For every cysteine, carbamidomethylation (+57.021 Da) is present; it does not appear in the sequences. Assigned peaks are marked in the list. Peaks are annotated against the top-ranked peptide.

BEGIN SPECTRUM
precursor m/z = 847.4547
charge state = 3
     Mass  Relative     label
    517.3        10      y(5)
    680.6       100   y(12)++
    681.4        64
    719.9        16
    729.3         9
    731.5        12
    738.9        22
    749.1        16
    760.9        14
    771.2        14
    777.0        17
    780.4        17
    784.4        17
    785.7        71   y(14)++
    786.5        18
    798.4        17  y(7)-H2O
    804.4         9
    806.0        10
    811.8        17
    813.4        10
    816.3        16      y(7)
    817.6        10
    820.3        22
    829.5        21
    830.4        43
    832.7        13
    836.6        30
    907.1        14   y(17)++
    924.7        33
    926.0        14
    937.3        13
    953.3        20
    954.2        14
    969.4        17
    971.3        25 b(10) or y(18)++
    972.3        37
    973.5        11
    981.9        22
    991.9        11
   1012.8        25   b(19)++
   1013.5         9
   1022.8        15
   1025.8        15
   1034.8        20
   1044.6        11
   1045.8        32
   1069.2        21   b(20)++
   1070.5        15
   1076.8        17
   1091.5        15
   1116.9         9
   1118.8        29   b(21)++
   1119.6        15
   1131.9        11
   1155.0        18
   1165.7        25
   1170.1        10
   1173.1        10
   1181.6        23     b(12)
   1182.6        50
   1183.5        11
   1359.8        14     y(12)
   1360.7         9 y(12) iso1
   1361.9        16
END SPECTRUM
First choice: VLPAAFEGGEPLPEGM(ox)LWLLVTGK (high, 90%)
Modifications: oxidation on M16
Chemical formula: C119H186N26O33S
Calculated mass: 2539.3396 Da
Neutral mass: 2539.342 Da
Stretches of unproven order: V1-E7, G8-E10, P11-L12, P13-L17, W18-L19, T22-K24

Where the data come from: Derived from Ceratopteris richardii. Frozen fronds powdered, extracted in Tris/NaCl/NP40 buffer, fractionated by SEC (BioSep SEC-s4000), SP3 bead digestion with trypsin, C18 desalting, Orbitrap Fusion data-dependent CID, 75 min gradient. Sample details: run type: fraction series; material: frond extract; extract: native extract, size exclusion chromatography. Protein cleavage by trypsin. MS/MS acquired on Orbitrap Fusion. Fragment m/z values are accurate only to about 0.5.